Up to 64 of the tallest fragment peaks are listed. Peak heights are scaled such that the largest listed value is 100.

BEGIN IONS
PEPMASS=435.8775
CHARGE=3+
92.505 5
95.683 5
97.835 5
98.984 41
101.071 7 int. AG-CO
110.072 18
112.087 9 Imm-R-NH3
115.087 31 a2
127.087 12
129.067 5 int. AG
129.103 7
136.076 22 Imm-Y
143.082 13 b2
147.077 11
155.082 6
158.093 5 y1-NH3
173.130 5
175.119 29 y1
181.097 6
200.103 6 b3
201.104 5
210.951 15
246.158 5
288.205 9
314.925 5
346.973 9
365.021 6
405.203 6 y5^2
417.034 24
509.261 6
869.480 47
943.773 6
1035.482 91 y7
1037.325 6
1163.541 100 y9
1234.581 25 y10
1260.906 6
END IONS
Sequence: AAGAPEE[Carbamidomethyl]EYRR (very low); alternatively AAGAPEEE[Carbamidomethyl]YRR (very low); alternatively AAGAPE[Carbamidomethyl]EEYRR (very low)
These differ only in where the modification sits.
Precursor neutral mass: 1304.611 Da

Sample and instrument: The sample was taken from Pseudomonas aeruginosa BWHPSA046. Sample details: strain: PAO1; material: total cell lysate; extract: streptavidin enrichment of desthiobiotin-clicked proteins. Digested with trypsin. Instrument of acquisition: Q Exactive Plus. Peaks come from MaxQuant's processed lists, in which most multiply charged fragments are given as 1+.